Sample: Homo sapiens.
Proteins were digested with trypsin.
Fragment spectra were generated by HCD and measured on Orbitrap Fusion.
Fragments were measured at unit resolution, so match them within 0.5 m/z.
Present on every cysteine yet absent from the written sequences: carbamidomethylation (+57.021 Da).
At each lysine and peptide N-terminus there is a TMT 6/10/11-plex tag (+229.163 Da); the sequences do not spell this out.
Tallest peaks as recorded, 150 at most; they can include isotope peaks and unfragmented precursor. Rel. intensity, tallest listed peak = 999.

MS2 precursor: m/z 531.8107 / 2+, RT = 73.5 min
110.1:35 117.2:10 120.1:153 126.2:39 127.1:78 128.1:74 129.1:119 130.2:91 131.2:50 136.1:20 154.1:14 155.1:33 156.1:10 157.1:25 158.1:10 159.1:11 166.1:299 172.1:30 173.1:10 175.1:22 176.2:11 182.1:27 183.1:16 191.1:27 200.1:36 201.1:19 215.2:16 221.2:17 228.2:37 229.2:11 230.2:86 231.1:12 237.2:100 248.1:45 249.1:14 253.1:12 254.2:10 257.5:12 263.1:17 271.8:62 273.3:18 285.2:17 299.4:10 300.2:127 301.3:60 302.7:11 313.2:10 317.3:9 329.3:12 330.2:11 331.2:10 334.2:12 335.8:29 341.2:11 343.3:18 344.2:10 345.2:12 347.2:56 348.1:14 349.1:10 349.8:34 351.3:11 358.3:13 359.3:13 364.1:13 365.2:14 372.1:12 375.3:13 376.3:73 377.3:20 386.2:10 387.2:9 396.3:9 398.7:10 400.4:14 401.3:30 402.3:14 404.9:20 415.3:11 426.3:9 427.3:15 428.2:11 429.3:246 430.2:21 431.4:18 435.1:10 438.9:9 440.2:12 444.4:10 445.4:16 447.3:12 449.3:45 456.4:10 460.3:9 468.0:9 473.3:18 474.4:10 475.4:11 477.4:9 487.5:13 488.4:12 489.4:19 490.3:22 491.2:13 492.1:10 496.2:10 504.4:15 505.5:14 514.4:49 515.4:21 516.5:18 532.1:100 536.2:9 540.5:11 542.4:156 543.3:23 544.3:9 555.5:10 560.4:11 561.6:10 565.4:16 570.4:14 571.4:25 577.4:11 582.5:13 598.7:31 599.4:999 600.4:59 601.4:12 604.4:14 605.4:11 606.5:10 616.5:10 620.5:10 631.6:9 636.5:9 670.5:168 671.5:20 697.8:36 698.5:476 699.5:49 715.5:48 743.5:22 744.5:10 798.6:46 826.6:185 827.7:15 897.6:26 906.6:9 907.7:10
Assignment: AQLGVQAF, probability 99%
PTMs: only the fixed ones; Formula: C46[13C]4H80N11[15N]O13; Calculated mass: 1061.6072 Da; Mass error: -0.4 ppm; Intensity explained: 54%; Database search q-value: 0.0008; Specificity: one end was not made by the enzyme
Explained peaks: 599.4: b4 | 698.5: b5 | 166.1: y1 | 429.3: b2 | 826.6: b6 | 670.5: a5 | 542.4: b3 | 120.1: imm(F) | 237.2: y2 | 301.3: b1 | 600.4: b4 13C | 347.2: y3-H2O | 514.4: a3 | 699.5: b5 13C | 798.6: a6 | 401.3: a2 | 897.6: b7 | 571.4: a4 | 543.3: b3 13C | 430.2: b2 13C | 827.7: b6 13C